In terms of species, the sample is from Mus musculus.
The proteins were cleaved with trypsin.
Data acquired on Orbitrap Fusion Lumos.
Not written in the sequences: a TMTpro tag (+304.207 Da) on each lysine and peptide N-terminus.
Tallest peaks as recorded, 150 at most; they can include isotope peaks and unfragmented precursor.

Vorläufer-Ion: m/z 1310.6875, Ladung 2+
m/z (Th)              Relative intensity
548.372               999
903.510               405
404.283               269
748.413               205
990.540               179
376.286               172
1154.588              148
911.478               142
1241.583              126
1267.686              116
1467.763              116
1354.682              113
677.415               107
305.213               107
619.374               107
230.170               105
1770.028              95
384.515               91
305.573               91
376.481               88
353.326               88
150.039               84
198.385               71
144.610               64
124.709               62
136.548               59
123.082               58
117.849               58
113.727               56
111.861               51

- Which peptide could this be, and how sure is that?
  1) VTNEYNESLLYSPEEPK (prob. 99%)

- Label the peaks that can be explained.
  whole tag = 305.213 | a1 = 376.286 | b1 = 404.283 | y2 = 548.372 | b3 = 619.374 | y3 = 677.415 | b4 = 748.413 | y5 = 903.510 | b5 = 911.478 | y6 = 990.540 | b9 = 1354.682 | b10 = 1467.763

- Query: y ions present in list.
  y2, y3, y5 and y6.

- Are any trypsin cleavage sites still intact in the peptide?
  No.

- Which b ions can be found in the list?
  b1, b3, b4, b5, b9 and b10.